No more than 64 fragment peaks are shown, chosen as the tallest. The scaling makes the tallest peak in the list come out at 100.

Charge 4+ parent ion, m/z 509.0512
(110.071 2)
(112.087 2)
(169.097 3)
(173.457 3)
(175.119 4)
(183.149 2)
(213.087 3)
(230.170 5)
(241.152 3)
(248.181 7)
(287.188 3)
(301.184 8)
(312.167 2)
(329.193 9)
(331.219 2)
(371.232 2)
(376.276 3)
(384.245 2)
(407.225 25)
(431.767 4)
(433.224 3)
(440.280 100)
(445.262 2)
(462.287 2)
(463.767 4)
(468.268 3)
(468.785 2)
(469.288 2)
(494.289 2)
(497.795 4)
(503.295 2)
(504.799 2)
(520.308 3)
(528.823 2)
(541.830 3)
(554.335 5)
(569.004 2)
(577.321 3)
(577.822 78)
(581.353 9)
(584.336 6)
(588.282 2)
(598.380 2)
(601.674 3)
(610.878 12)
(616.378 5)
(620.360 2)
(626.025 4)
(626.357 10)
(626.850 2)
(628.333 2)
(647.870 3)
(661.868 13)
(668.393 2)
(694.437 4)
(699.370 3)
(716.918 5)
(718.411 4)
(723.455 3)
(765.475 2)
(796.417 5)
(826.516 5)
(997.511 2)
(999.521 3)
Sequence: [+229.1629]-TNRPDIIDPAILRPGR (98%)
Formula: C86[13C]4H154N27[15N]O25
Calculated mass: 2032.1744 Da
Order not shown by the fragments: P9-A10, L12-R13, P14-G15
Peak identities:
y1+: 175.12
y3+: 329.19
y5+: 598.38
y8++: 440.28
y9++: 497.80
y10++: 554.34
y11++: 610.88
y12++: 668.39
y13++: 716.92
b1+: 331.22
b2+: 445.26
b3++: 301.18
b5++: 407.23
b6++: 463.77
b7++: 520.31
b8++: 577.82
b10++: 661.87
b11++: 718.41
b13+++: 569.00
b15+++: 620.36
y3-NH3+: 312.17
y4-NH3+: 468.27
y5-NH3+: 581.35
y6-NH3+: 694.44
y7-NH3+: 765.48
y8-NH3++: 431.77
b3-NH3+: 584.34
b5-NH3+: 796.42
p-NH3++++: 504.80
int PA: 169.10
int PD: 213.09
immonium R-NH3: 112.09
whole tag: 230.17

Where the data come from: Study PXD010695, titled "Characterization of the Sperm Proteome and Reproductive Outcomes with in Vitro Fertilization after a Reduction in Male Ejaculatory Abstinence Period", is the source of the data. Source species: Homo sapiens. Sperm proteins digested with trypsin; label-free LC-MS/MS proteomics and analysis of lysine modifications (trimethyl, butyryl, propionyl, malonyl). Sample conditions: material: sperm from semen; clinical group: normal. Proteins were subjected to digestion with trypsin. For these measurements the instrument was Orbitrap Fusion and fragmentation was done by HCD.